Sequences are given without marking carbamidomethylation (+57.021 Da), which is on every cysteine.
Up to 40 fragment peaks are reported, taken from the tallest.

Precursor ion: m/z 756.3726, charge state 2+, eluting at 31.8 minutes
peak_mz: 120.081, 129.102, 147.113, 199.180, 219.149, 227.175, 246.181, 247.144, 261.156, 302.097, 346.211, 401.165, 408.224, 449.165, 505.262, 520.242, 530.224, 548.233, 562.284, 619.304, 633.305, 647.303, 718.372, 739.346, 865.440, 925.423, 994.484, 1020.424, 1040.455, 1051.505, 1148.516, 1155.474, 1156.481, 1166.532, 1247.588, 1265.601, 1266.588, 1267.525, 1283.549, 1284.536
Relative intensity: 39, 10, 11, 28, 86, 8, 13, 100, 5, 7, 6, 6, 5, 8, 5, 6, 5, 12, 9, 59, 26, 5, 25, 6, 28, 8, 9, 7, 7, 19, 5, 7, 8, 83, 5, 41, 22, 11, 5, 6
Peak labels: 147.11 is y1; 246.18 is y2; 505.26 is y5; 562.28 is y6; 619.30 is y7; 718.37 is y8; 865.44 is y9; 994.48 is y10; 1051.51 is y11; 1166.53 is y12; 1265.60 is y13; 633.31 is y13++; 247.14 is b2; 346.21 is b3; 647.30 is b6; 129.10 is y1-H2O; 1148.52 is y12-H2O; 1247.59 is y13-H2O; 219.15 is a2; 302.10 is internal N(deam)GE; 401.17 is internal VN(deam)GE; 449.17 is internal N(deam)GEF; 120.08 is imm(F)
Candidate: VFVN(deam)GEFVGGGSDVK (very strong)
Calculated monoisotopic mass: 1510.7304 Da
Matched intensity: 80%
Backbone bonds with an ion: 11 of 14
Observed mass: 1510.731 Da
Order taken from the database: V1-F2, G11-D13

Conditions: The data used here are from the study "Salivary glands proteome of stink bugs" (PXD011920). Experimental condition: material: salivary glands (mature females); extract: soluble protein, trypsin digest. The peptides result from digestion with trypsin. The measurements were made on Q Exactive Plus.